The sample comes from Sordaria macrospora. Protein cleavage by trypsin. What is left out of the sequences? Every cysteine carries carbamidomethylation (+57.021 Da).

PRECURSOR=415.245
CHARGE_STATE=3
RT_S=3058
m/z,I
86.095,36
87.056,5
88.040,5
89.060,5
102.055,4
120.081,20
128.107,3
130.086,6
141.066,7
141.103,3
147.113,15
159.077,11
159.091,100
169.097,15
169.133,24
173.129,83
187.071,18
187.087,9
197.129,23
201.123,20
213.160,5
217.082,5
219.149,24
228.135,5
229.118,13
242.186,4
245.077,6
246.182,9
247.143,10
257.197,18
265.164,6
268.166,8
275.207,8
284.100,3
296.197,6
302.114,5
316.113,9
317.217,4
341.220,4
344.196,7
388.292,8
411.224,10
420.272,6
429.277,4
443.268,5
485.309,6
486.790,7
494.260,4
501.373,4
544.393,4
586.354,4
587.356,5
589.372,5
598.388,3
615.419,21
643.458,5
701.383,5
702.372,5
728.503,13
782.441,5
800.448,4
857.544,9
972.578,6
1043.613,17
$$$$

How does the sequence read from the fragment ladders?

A neutral mass of 1242.713 Da follows from the precursor at m/z 415.245 with charge 3+.

y ions in order from the C-terminus, measured from water plus a proton (19.018):
y1 147.113: +128.095 = K
y2 275.207: +128.094 = K
y3 388.292: +113.085 = L/I
y4 501.373: +113.081 = L/I
y5 615.419: +114.046 = N
y6 728.503: +113.084 = L/I
y7 857.544: +129.041 = E
y8 972.578: +115.034 = D
y9 1043.613: +71.035 = A
Step from the last y ion to MH+: 200.11 = possibly L/I + S, or T + V

That gives <200.11>ADELNLLKK; these steps do not settle the rest. L = Leu or Ile.

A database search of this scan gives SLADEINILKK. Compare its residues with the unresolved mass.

The gap of 200.11 is SL, calculated 200.116.
Total: 1242.718 Da calculated, 1242.713 Da from the precursor.

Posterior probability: 0.99
Explained peaks:
y1 147.113
y2 275.207
y3 388.292
y4 501.373
y5 615.419
y6 728.503
y7 857.544
y7²⁺ 429.277
y8 972.578
y8²⁺ 486.790
y9 1043.613
b2 201.123
y1-NH3 130.086
y2-H2O 257.197
y5-NH3 598.388
y7-H2O²⁺ 420.272
a2 173.129
internal-ADE 316.113
internal-INI 341.220
imm(L/I) 86.095
imm(N) 87.056
imm(D) 88.040
imm(E) 102.055
Looks chimeric with: VFPVVDTAPAVK, 3+, precursor 414.91. Ions: y2 246.182, b2 247.143, y3 317.217, b3 344.196, b4 443.268, y5 485.309, y6 586.354, y7 701.383, y8 800.448